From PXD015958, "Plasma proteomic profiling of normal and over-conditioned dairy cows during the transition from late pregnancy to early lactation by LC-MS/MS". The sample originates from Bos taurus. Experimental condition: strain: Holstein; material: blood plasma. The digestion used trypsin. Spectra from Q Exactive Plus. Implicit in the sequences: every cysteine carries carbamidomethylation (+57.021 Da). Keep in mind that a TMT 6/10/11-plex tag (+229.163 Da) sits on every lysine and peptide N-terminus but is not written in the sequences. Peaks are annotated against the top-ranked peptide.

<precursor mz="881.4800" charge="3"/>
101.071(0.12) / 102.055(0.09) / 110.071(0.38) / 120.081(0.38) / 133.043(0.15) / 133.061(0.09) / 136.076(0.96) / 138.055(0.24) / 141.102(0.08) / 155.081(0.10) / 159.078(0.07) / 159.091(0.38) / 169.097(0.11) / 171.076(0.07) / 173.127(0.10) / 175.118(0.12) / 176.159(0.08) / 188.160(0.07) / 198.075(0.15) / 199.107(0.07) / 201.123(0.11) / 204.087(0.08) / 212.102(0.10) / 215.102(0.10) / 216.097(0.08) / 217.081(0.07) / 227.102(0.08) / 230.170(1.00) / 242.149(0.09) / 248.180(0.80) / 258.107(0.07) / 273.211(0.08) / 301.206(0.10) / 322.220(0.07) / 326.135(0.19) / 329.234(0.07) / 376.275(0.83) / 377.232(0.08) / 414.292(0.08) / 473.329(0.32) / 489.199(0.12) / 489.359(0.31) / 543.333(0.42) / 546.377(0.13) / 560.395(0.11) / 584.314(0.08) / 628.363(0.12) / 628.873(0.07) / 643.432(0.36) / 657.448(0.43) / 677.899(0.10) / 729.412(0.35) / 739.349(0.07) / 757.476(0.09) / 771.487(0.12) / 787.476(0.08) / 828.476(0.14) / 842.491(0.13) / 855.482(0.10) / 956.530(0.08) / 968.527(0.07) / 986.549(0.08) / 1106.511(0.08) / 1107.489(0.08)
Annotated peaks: y1 +K 376.275 | y2 +L 489.359 | y3 +A 560.395 | y4 +P 657.448 | y5 +N 771.487 | b1 +A 301.206 | b2 +L 414.292 | b3 +E 543.333 | b4 +W 729.412 | b5 +L 842.491 | b7 +GG 956.530 | a1 273.211 | imm(E) 102.055 | imm(Y) 136.076 | imm(W) 159.091 | whole tag 230.170
Putative peptide: ALEWLGGISSGGSTYYNPALK - 0.99
Elemental formula: C116[13C]8H190N26[15N]2O35 | Precursor error: +0.9 ppm | Matched intensity: 46% | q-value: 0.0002 | Protein match: Ig-like domain-containing protein (A0ABI0NJN8) | Position in protein: 44-64 | Neutral mass: 2641.418 Da | Order not shown by the fragments: I8-Y16